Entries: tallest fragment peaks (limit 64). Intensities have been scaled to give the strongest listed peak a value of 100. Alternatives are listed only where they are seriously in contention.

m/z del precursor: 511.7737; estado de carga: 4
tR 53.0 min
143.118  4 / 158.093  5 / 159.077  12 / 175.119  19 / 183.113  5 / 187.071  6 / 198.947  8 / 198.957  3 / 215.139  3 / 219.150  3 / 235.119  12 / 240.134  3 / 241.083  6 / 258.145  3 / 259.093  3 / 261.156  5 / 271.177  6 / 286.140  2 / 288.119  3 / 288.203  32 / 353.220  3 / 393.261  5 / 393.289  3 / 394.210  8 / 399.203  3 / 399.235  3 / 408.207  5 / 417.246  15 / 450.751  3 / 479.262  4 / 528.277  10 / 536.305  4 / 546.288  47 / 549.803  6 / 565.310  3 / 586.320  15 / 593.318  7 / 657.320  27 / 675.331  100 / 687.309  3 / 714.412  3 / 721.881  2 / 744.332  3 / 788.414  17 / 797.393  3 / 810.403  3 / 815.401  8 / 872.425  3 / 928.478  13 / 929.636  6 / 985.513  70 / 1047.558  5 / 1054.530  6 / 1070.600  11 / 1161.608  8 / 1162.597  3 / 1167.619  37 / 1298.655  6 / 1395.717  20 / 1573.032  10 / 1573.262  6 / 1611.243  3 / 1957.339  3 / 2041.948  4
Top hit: KIEGHSYLGISALEEEIR - high, 98%
Calculated mass: 2043.0637 Da | Precursor mass error: +1.0 ppm | Bonds covered: 11 of 17 | Neutral mass: 2043.066 Da
Explained peaks: y1-NH3 at 158.093; y1 at 175.119; EG internal at 187.071; GIS-H2O internal at 240.134; EE-H2O internal at 241.083; GIS internal at 258.145; EE internal at 259.093; y2-NH3 at 271.177; y2 at 288.203; b3-H2O at 353.220; b7-H2O^2 at 399.203; y3-H2O at 399.235; b7^2 at 408.207; y3 at 417.246; y4-H2O at 528.277; y4 at 546.288; b10^2 at 549.803; b5 at 565.310; b11^2 at 593.318; y5-H2O at 657.320; y5 at 675.331; y6 at 788.414; b7-H2O at 797.393; b7 at 815.401; b9 at 985.513; b11-H2O at 1167.619
Looks chimeric with: TGEVFIPHNWFKPEVNK (4+, m/z 511.27): b2 at 159.077; y2 at 261.156; b3 at 288.119; y5 at 586.320; y6 at 714.412; y8 at 1047.558; y9 at 1161.608; y11 at 1395.717

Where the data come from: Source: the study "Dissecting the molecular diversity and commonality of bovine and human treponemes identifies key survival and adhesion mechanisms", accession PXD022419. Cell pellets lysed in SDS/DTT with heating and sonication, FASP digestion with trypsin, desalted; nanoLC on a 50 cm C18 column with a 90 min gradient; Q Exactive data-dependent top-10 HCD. Sample details: organism: Treponema phagedenis; material: cell pellet. Enzyme: trypsin. Measured on Q Exactive.